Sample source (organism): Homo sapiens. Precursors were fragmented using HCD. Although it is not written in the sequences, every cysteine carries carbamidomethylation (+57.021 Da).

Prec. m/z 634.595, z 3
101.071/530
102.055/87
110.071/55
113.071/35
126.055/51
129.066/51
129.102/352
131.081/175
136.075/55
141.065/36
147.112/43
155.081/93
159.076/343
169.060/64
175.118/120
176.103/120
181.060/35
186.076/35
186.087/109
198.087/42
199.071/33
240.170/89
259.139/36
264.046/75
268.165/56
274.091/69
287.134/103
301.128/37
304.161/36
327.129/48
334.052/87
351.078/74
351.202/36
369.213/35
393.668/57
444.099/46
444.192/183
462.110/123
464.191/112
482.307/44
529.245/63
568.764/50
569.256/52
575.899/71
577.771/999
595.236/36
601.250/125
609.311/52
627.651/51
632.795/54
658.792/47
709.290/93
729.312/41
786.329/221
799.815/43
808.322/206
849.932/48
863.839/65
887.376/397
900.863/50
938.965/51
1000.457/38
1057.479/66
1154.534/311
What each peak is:
mz,ion
101.07,immonium Q
102.06,immonium E
110.07,immonium H
131.08,internal TG-CO
141.07,internal TG-H2O
155.08,internal PG
159.08,internal TG
175.12,y1
186.09,internal GQ
268.17,internal PGI
287.13,y2-NH3
301.13,y4(2+)
304.16,y2
369.21,internal PGIT
393.67,y6(2+)
444.19,y7(2+)
464.19,y3
529.25,y9(2+)
568.76,y10-H2O(2+)
569.26,y10-NH3(2+)
577.77,y10(2+)
601.25,y4
632.80,y11-H2O(2+)
729.31,y5
786.33,y6
799.82,b13(2+)
887.38,y7
1000.46,y8
1057.48,y9
1154.53,y10
Interpretation: (+42.01)-QCECQPGITGQHCER
Estimated confidence: 99%
Close rivals: nothing close
Mods: acetylation on the N-terminus
Theoretical neutral mass: 1900.7615 Da
Intensity explained: 66%
Cleavages seen: 10 of 14
Species: Homo sapiens
Neutral mass: 1900.763 Da